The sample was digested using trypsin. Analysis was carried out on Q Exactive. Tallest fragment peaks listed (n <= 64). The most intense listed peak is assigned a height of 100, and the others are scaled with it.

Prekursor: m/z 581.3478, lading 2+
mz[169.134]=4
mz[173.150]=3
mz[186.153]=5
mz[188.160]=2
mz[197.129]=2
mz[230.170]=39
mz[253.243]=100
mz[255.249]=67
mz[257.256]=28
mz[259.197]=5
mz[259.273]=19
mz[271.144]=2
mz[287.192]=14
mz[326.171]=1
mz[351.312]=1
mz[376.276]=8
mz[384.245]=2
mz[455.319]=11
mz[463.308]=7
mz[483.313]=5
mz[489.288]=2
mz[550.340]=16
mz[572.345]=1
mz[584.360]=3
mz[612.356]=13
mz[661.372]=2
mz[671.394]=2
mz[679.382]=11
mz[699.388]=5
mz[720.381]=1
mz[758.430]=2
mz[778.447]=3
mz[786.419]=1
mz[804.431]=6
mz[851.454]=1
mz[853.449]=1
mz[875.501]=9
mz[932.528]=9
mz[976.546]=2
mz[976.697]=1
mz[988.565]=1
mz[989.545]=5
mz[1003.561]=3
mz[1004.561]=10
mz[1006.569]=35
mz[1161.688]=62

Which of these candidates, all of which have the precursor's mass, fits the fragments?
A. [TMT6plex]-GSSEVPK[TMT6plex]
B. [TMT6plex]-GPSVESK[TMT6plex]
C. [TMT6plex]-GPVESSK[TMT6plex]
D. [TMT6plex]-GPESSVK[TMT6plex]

The peptide is [TMT6plex]-GPVESSK[TMT6plex] (C).

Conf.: 0.99
Labelled peaks:
- 230.170: intact tag
- 259.197: a1
- 287.192: b1
- 326.171: int. PVE
- 376.276: y1
- 384.245: b2
- 455.319: a3
- 463.308: y2
- 483.313: b3
- 550.340: y3
- 572.345: p-H2O²⁺
- 584.360: a4
- 612.356: b4
- 661.372: y4-H2O
- 671.394: a5
- 679.382: y4
- 699.388: b5
- 758.430: a6
- 778.447: y5
- 786.419: b6
- 875.501: y6
- 1161.688: p